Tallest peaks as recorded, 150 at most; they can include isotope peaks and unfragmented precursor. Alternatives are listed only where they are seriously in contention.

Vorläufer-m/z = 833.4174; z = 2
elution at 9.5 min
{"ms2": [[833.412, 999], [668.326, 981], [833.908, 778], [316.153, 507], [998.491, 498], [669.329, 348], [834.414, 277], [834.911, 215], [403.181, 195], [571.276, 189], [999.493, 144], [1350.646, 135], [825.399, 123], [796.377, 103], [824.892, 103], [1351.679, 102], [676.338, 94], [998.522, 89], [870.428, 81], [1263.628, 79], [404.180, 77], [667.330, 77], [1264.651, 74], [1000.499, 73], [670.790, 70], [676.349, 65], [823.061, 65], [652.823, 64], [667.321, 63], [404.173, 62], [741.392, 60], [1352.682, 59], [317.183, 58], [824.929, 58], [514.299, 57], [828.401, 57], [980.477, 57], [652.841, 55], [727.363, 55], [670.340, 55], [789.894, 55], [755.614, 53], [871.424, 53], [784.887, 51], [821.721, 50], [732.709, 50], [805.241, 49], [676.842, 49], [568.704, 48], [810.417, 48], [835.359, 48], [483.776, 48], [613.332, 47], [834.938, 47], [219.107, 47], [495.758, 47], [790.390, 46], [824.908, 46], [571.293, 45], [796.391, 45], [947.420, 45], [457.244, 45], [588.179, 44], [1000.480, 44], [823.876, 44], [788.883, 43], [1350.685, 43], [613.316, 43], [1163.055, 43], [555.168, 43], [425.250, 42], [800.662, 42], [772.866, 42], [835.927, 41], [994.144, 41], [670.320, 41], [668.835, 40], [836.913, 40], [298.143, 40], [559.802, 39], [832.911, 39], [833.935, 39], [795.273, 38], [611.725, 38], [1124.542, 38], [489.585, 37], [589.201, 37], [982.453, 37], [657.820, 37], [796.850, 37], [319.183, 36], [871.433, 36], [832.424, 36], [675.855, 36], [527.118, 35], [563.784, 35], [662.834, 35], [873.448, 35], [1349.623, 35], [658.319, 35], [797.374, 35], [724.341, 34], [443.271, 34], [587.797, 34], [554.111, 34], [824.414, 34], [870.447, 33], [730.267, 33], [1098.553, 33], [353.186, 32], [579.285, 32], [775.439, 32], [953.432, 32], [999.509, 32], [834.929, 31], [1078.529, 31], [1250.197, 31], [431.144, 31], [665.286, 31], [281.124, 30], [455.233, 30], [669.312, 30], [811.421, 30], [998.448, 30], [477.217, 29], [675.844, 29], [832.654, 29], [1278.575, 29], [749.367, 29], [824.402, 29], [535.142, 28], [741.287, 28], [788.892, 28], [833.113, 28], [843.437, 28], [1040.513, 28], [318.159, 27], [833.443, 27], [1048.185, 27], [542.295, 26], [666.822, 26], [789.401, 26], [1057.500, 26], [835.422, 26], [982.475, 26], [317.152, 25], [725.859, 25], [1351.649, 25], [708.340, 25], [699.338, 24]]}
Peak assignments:
| m/z | ion |
|---|---|
| 298.143 | y3-H2O |
| 316.153 | y3 |
| 317.183 | b3 |
| 403.181 | y4 |
| 404.180 | y4 iso1 |
| 425.250 | KPQA internal |
| 514.299 | a5 |
| 542.295 | b5 |
| 571.276 | y6 |
| 587.797 | b11-H2O(2+) |
| 613.332 | b6 |
| 666.822 | b13-H2O(2+) |
| 667.321 | b13-NH3(2+) |
| 668.326 | y7 |
| 669.329 | y7 iso1 |
| 675.844 | b13(2+) |
| 741.392 | b7 |
| 788.883 | b15(2+) |
| 789.894 | y15(2+) |
| 790.390 | y15(2+) iso1 |
| 796.377 | y8 |
| 797.374 | y8 iso1 |
| 824.414 | prec-H2O(2+) |
| 824.892 | prec-NH3(2+) |
| 825.399 | prec-NH3(2+) iso1 |
| 833.412 | prec(2+) |
| 833.908 | prec(2+) iso1 |
| 834.414 | prec(2+) iso2 |
| 834.911 | prec(2+) iso3 |
| 870.428 | b8 |
| 871.424 | b8 iso1 |
| 871.433 | b8 iso1 |
| 980.477 | b9-H2O |
| 998.491 | b9 |
| 999.493 | b9 iso1 |
| 1000.499 | b9 iso2 |
| 1078.529 | b10-NH3 |
| 1124.542 | y11 |
| 1263.628 | b12 |
| 1349.623 | y13 |
| 1350.646 | b13 |
| 1351.649 | b13 iso1 |
Proposed peptides:
#1 STKPQAQEQPPASPEA, 0.90
Modified residues: none; Theoretical neutral mass: 1664.8006 Da; Bond coverage: 11 of 15

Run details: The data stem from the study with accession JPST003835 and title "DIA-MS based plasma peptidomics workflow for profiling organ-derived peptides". The sample was obtained from Mus musculus. Enzyme: none (no digestion step). Acquired on timsTOF HT.